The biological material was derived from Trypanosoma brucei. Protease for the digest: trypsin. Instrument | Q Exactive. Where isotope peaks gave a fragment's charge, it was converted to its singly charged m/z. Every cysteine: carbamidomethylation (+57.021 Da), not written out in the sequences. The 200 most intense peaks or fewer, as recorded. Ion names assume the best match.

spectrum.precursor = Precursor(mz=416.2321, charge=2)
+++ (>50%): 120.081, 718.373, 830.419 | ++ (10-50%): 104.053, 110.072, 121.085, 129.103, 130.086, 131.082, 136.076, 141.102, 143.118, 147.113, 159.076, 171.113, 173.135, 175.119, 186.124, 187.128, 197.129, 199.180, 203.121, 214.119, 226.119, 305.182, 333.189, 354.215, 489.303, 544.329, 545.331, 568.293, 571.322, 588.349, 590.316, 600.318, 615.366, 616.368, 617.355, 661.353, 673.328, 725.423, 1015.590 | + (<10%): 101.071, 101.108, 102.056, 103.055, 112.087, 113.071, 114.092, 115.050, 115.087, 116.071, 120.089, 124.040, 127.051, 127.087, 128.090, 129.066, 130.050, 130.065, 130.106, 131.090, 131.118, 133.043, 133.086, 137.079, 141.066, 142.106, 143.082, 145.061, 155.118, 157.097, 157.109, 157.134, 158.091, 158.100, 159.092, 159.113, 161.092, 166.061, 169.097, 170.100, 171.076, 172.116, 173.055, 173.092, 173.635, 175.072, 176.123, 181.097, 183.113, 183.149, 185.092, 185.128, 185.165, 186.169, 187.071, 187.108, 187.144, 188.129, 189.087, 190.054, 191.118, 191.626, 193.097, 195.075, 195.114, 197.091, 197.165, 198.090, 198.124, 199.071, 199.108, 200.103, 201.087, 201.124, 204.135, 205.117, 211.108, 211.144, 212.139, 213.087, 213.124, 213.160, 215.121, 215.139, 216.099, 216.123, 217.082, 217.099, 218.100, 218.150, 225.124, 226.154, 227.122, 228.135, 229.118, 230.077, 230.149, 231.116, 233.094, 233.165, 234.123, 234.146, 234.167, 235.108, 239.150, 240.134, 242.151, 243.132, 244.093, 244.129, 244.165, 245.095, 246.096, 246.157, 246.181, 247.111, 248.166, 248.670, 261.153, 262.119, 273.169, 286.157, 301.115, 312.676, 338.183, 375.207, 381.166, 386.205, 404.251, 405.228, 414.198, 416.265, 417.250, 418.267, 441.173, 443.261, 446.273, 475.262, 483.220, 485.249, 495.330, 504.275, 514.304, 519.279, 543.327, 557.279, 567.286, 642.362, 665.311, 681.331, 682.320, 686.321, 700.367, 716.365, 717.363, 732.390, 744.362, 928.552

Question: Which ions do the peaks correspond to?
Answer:
y1: 147.113
y2: 218.150
y3: 305.182
y4: 418.267
y5: 489.303
y7: 661.353
y8: 718.373
b2: 171.113
b3: 228.135
b5: 414.198
y1-H2O: 129.103
y1-NH3: 130.086
y2-NH3: 201.124
y8-H2O: 700.367
a2: 143.118
a5: 386.205
immonium K: 101.108
y1-NH3 isotope: 131.090
b2 isotope: 172.116

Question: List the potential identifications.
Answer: LGGDALSAK 0.99

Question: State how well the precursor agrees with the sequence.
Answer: From the calculated m/z, 416.2322, an error of -0.2 ppm follows.

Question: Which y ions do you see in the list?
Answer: y1, y2, y3, y4, y5, y7 and y8.

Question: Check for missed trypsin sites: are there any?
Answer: It has none.

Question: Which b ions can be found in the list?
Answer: b2, b3 and b5.